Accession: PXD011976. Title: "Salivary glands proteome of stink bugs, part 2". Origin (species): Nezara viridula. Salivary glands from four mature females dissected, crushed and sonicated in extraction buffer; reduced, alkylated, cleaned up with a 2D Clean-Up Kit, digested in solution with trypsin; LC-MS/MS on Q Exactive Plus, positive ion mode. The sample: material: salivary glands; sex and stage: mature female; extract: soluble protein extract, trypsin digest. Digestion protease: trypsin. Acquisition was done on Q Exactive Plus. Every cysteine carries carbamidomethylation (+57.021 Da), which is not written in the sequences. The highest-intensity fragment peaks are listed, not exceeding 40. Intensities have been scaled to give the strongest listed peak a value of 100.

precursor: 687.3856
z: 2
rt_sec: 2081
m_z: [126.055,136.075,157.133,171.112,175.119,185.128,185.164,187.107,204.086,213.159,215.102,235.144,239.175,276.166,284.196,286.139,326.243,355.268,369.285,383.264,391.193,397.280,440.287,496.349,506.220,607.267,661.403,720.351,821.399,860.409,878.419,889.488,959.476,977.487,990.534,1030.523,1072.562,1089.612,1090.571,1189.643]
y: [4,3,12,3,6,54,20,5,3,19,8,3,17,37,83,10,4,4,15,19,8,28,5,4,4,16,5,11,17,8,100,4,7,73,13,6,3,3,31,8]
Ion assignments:
175.12 y1
276.17 y2
391.19 y3
506.22 y4
607.27 y5
720.35 y6
821.40 y7
878.42 y8
977.49 y9
1090.57 y10
1189.64 y11
185.13 b2
284.20 b3
397.28 b4
496.35 b5
860.41 y8-H2O
959.48 y9-H2O
1072.56 y10-H2O
157.13 a2
369.29 a4
171.11 internal AV
185.16 internal VI-CO
213.16 internal VI
383.26 internal AVIV
Candidates:
* IAVIVGTITDDTR: 0.99
Chemical formula: C59H104N16O21; Calculated mass: 1372.7562 Da; Precursor mass error: +0.3 ppm; Intensity explained: 86%; Bond coverage: 11 of 12; Protein: Large ribosomal subunit protein eL18 (NEZAVI_LOCUS7812, A0A9P0H9X4); Taxon: Nezara viridula; Measured neutral mass: 1372.757 Da